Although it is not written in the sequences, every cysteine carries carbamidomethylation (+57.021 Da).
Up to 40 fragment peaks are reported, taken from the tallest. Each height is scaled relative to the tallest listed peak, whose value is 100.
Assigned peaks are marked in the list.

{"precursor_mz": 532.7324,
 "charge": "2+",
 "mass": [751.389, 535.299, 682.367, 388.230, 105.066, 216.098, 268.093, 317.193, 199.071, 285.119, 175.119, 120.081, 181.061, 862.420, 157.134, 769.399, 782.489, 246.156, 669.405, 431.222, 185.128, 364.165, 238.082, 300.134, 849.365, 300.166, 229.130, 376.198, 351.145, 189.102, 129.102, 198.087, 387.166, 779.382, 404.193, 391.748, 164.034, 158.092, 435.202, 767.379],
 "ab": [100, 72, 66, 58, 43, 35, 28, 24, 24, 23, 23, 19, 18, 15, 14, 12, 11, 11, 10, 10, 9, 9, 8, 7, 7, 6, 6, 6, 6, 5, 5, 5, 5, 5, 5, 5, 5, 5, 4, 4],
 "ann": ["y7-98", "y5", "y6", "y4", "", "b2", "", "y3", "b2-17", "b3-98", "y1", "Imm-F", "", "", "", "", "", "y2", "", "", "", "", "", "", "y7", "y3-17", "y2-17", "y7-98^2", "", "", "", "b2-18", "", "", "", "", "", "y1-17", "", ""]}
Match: SQS[Phospho]FFAAAR
Confidence in the match: confident, 99%
Molecular formula: C44H66N13O16P
Monoisotopic mass: 1063.4488 Da
Mass error: +1.3 ppm
Matched intensity: 67%
Bond coverage: 7 of 8
Measured neutral mass: 1063.450 Da
Order taken from the database: S1-Q2

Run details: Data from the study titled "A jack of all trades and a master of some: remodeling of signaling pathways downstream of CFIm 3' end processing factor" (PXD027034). Origin (species): Homo sapiens. Experimental condition: material: cultured cells (cell line). Instrument = Q Exactive HF.